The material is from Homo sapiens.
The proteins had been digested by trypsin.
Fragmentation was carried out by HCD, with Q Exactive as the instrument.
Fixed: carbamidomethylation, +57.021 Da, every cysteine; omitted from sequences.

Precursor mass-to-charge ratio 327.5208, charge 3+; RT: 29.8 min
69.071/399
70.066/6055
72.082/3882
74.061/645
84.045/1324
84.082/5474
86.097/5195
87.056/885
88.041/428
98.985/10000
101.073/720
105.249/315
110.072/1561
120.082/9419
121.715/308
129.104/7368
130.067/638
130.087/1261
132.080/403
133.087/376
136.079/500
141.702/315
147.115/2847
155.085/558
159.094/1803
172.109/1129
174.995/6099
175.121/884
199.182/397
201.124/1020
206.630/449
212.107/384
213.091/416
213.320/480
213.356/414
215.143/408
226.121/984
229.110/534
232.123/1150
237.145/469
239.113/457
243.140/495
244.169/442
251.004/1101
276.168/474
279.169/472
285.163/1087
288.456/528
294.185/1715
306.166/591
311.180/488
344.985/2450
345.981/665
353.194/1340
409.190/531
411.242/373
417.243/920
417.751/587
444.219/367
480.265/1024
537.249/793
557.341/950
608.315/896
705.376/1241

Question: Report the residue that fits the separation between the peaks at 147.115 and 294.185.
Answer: Gap of 147.070 observed, consistent with residue mass 147.068 for phenylalanine (F).

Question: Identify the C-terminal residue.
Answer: Lysine [K].

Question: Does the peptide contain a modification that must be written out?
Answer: The answer is no.

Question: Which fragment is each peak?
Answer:
147.115	y1
74.061	y1 2+
294.185	y2
480.265	y3
608.315	y5
705.376	y6
353.194	y6 2+
417.243	y7 2+
276.168	b2
129.104	y1-H2O
130.087	y1-NH3
232.123	y3-NH3 2+
226.121	int. PGA
70.066	imm(P)
84.082	imm(K-NH3)
120.082	imm(F)
159.094	imm(W)

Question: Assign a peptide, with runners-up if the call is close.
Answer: FKPGAWFK
Certainty: 99%

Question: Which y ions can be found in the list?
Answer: y1, y2, y3, y5, y6 and y7.

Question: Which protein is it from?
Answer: Bystin (BYSL, Q13895), residues 281 to 288.

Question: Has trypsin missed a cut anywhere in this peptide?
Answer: No.